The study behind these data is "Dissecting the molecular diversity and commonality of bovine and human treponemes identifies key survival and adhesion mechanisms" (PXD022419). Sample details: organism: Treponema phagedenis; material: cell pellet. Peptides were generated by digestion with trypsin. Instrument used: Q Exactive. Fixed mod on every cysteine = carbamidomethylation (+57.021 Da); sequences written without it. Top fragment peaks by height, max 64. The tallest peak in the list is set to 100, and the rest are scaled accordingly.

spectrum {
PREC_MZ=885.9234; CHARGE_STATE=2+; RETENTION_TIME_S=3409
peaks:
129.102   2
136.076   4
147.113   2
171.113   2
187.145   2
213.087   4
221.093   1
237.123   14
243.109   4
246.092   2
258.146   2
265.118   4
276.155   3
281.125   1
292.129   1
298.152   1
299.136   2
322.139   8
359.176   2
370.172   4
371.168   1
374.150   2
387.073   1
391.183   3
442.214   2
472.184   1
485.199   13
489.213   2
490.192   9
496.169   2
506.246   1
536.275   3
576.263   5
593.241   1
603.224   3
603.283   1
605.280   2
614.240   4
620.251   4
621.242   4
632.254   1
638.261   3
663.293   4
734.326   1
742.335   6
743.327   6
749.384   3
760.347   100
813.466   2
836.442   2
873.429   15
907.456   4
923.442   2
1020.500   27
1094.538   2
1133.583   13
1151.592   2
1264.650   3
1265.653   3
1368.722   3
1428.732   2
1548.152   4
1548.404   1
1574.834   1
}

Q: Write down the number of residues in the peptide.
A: 16 residues.

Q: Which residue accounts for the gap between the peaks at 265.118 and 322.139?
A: Subtraction gives 57.021, which matches the residue mass of glycine (G) (57.021).

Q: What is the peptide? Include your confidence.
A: TYGANMIFIPSNADEK
Est. probability: 99%
Could also be: -

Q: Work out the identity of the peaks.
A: y1 147.113; y2 276.155; y3 391.183; y5 576.263; y6 663.293; y7 760.347; y8 873.429; y9 1020.500; y10 1133.583; b2 265.118; b3 322.139; b6 638.261; y1-H2O 129.102; y2-H2O 258.146; y7-H2O 742.335; y7-NH3 743.327; b5-H2O 489.213; b5-NH3 490.192; b6-H2O 620.251; a2 237.123; int(YG) 221.093; int(GAN) 243.109; int(NM) 246.092; int(PSN-H2O) 281.125; int(YGA) 292.129; int(PSN) 299.136; int(NMI) 359.176; int(PSNA) 370.172; int(GANM) 374.150; int(PSNAD) 485.199; int(NMIF) 506.246; int(PSNADE) 614.240; immonium Y 136.076